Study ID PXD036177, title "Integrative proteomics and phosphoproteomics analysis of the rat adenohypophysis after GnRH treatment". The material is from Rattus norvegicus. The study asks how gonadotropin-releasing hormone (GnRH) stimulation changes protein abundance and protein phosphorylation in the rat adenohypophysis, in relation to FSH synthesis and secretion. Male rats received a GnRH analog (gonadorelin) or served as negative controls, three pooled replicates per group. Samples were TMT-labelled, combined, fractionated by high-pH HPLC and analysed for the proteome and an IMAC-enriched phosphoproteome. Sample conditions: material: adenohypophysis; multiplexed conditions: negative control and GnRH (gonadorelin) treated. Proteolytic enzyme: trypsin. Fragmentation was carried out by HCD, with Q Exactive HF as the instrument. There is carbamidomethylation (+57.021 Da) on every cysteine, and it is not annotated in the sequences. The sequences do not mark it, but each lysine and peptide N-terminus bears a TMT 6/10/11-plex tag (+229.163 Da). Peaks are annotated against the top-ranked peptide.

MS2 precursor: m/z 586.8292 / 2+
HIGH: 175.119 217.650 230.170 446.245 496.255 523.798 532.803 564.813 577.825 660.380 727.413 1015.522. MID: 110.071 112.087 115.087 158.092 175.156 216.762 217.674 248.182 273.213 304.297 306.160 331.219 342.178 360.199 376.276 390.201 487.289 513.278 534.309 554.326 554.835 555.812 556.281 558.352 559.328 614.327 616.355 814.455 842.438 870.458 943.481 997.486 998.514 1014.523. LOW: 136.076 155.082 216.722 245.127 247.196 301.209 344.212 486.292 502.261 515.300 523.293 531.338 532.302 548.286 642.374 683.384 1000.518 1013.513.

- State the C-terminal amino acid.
  Arginine (R).

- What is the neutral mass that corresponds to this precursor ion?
  The calculation (m/z − 1.00728) × 2 returns 1171.644 Da.

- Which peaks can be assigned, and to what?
  112.087	immonium R-NH3
155.082	PG internal
158.092	y1-NH3
175.119	y1
230.170	whole tag
245.127	y2-NH3
331.219	b1
342.178	y3-NH3
446.245	b2
496.255	y5-NH3
513.278	y5
531.338	a3
559.328	b3
577.825	parent-H2O++
614.327	y6
642.374	b4-H2O
660.380	b4
727.413	y7
814.455	b6
842.438	y8

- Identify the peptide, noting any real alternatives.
  TDITPGPSR
Estimated confidence: secure, 99%